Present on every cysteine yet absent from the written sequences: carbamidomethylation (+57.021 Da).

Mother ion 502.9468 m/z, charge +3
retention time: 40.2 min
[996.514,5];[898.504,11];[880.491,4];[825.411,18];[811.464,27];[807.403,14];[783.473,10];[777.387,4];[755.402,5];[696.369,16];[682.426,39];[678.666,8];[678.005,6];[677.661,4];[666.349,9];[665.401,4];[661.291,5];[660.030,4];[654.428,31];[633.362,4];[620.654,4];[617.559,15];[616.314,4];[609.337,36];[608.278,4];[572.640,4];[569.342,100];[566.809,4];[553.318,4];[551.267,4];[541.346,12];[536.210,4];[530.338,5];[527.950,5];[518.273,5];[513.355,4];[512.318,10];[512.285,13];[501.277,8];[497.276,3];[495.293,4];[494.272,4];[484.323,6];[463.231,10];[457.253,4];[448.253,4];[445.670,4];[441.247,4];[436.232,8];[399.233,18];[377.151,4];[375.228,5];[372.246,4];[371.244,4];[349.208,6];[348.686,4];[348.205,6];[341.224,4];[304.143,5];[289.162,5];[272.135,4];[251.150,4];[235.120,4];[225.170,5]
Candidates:
1. RLELGLESPHLDK (0.99)
Mods: none
Calculated monoisotopic mass: 1505.8202 Da
Precursor error: -1.1 ppm
Explained intensity: 70%
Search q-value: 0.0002
Observed mass: 1505.819 Da
Order not fixed by the main ion series: R1-E3, L11-K13
Marked peaks:
- 235.12: int. PH
- 251.15: int. HL
- 348.21: int. PHL
- 348.69: y6^2
- 371.24: a3
- 375.23: y3
- 399.23: b3
- 441.25: b8-NH3^2
- 463.23: int. PHLD
- 484.32: a4
- 494.27: y4-H2O
- 495.29: b4-NH3
- 497.28: precursor-NH3^3
- 512.29: y4
- 512.32: b4
- 541.35: a5
- 566.81: b10^2
- 569.34: b5
- 609.34: y5
- 654.43: a6
- 665.40: b6-NH3
- 682.43: b6
- 696.37: y6
- 783.47: a7
- 807.40: y7-H2O
- 811.46: b7
- 825.41: y7
- 880.49: b8-H2O
- 898.50: b8

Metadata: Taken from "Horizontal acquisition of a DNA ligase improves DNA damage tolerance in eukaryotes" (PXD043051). The sample material stems from Adineta vaga. Sample conditions: material: whole animal soluble protein extract. The peptides come from proteins digested with trypsin. The peptides were measured on timsTOF Pro.